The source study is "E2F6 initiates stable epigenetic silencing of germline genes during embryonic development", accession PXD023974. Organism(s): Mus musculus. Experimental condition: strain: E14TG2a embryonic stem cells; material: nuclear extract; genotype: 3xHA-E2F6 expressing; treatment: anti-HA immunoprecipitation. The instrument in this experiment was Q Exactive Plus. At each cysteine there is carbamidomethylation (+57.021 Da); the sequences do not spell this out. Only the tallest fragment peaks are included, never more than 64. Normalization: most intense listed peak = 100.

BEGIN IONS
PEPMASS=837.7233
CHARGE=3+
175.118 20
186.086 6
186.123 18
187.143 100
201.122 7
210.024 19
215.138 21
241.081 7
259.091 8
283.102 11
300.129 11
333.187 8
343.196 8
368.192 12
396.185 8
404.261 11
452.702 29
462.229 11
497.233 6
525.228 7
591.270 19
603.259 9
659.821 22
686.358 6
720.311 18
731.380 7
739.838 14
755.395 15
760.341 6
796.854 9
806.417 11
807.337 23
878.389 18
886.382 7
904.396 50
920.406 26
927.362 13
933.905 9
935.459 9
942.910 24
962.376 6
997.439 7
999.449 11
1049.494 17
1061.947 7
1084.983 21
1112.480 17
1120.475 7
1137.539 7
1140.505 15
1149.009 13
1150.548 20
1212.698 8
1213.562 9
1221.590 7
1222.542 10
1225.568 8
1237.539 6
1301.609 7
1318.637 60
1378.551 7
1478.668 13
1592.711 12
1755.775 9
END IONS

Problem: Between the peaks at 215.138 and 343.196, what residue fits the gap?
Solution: For a gap of 128.058, the match is glutamine (Q), with residue mass 128.059.

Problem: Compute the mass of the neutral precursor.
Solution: Using (m/z − 1.00728) × 3, the mass is 2510.148 Da.

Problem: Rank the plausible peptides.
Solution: TIQGNIEYNCPATNECEITKR
Probability correct: 99%
Close rivals: none in contention

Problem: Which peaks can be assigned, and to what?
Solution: y1 175.118, int. QG 186.086, a2 187.143, b2 215.138, int. QGN 300.129, b3 343.196, y3 404.261, b5-NH3 497.233, y11 2+ 659.821, y12 2+ 739.838, y13 2+ 796.854, y6 806.417, y14 2+ 878.389, y15-H2O 2+ 933.905, y7 935.459, y15 2+ 942.910, y16 2+ 999.449, y8 1049.494, y18 2+ 1084.983, y19-NH3 2+ 1140.505, y19 2+ 1149.009, y9 1150.548, y10 1221.590, y11-NH3 1301.609, y11 1318.637, y12 1478.668, y13 1592.711, y14 1755.775

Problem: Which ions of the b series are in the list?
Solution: b2 and b3.

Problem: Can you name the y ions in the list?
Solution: y1, y3, y6, y7, y8, y9, y10, y11, y12, y13, y14, y15, y16, y18 and y19.

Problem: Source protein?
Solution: Steroid hormone receptor ERR2 (Esrrb, Q61539), residues 130 to 150.

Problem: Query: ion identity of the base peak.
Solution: The ion observed at m/z 187.143 is a2. It represents the first 2 residues (TI), charge 1+, minus CO.